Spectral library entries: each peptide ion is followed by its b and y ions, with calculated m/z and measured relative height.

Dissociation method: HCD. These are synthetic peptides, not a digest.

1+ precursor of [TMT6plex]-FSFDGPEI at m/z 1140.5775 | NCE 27
(726.366,1.00) [b4]
(783.387,0.17) [b5]
(1009.483,0.14) [b7]
(377.239,0.11) [b1]
(611.339,0.11) [b3]
(464.271,0.10) [b2]
(358.197,0.03) [y3]
(880.440,0.02) [b6]
(415.219,0.01) [y4]
(677.314,0.01) [y6]
(764.346,0.01) [y7]

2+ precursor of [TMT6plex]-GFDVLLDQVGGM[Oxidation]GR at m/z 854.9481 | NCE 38
(549.287,1.00) [b3]
(648.355,0.37) [b4]
(761.440,0.37) [b5]
(989.551,0.37) [b7]
(232.140,0.18) [y2]
(287.192,0.16) [b1]
(874.524,0.15) [b6]
(175.119,0.11) [y1]
(434.260,0.11) [b2]
(1117.609,0.11) [b8]
(720.346,0.08) [y7]
(1216.677,0.04) [b9]
(835.373,0.02) [y8]
(1160.609,0.02) [y11]
(1273.699,0.02) [b10]
(1330.720,0.02) [b11]
(493.219,0.01) [y5]
(948.457,0.01) [y9]
(1061.541,0.01) [y10]

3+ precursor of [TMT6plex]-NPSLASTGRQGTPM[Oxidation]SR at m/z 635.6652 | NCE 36
(175.119,1.00) [y1]
(344.213,0.75) [b1]
(700.378,0.50) [b12(2+)]
(781.391,0.38) [y15(2+)]
(528.298,0.25) [b3]
(557.314,0.25) [b9(2+)]
(641.382,0.25) [b4]
(649.854,0.25) [b11(2+)]
(712.419,0.25) [b5]
(799.451,0.25) [b6]
(262.151,0.12) [y2]
(822.422,0.12) [b14(2+)]

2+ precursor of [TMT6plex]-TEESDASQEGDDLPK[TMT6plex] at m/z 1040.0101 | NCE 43
(473.328,1.00) [y2]
(791.362,0.55) [b5]
(376.276,0.36) [y1]
(460.260,0.28) [b2]
(589.303,0.22) [b3]
(331.218,0.21) [b1]
(586.413,0.20) [y3]
(862.399,0.13) [b6]
(949.431,0.09) [b7]
(676.335,0.08) [b4]
(1493.608,0.05) [b12]
(701.440,0.04) [y4]
(1077.490,0.04) [b8]
(873.488,0.03) [y6]
(1206.532,0.03) [b9]
(1378.581,0.03) [b11]
(1002.531,0.02) [y7]

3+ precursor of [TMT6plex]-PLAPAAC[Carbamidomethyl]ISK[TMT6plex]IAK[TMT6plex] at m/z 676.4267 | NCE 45
(440.307,1.00) [b2]
(511.344,0.79) [b3]
(376.276,0.43) [y1]
(447.313,0.42) [y2]
(560.397,0.27) [y3]
(679.434,0.19) [b5]
(758.968,0.19) [y10(2+)]
(750.471,0.18) [b6]
(1004.687,0.16) [y5]
(327.223,0.13) [b1]
(910.502,0.13) [b7]
(1516.929,0.09) [y10]
(502.847,0.06) [y5(2+)]
(559.389,0.06) [y6(2+)]
(639.404,0.06) [y7(2+)]
(917.655,0.06) [y4]
(1117.771,0.06) [y6]
(1277.802,0.06) [y7]
(674.923,0.05) [y8(2+)]
(734.442,0.05) [b10(2+)]
(794.486,0.05) [y11(2+)]
(1023.586,0.05) [b8]
(608.397,0.04) [b4]
(710.442,0.04) [y9(2+)]
(459.331,0.03) [y4(2+)]
(1110.618,0.03) [b9]
(1348.839,0.03) [y8]
(790.984,0.02) [b11(2+)]
(1419.876,0.02) [y9]

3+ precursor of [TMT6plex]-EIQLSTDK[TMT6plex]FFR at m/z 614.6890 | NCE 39
(413.760,1.00) [y4(2+)]
(600.355,0.64) [b3]
(175.119,0.49) [y1]
(359.213,0.45) [b1]
(472.297,0.37) [b2]
(742.427,0.26) [y10(2+)]
(834.474,0.26) [b10(2+)]
(687.406,0.25) [b8(2+)]
(1016.546,0.19) [b7]
(713.440,0.18) [b4]
(760.940,0.18) [b9(2+)]
(685.885,0.15) [y9(2+)]
(621.856,0.09) [y8(2+)]
(826.514,0.09) [y4]
(469.256,0.07) [y3]
(565.314,0.07) [y7(2+)]
(1129.620,0.07) [y7]
(800.472,0.06) [b5]
(322.187,0.05) [y2]
(471.274,0.05) [y5(2+)]
(521.798,0.04) [y6(2+)]
(1242.704,0.04) [y8]
(941.541,0.03) [y5]
(1042.588,0.03) [y6]
(901.519,0.02) [b6]
(1370.763,0.02) [y9]

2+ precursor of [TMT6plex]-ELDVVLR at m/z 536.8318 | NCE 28
(587.324,1.00) [b3]
(486.340,0.97) [y4]
(175.119,0.64) [y1]
(785.461,0.38) [b5]
(686.392,0.24) [b4]
(898.545,0.22) [b6]
(359.213,0.14) [b1]
(714.451,0.10) [y6]
(472.297,0.05) [b2]
(601.367,0.04) [y5]
(288.203,0.03) [y2]
(387.271,0.03) [y3]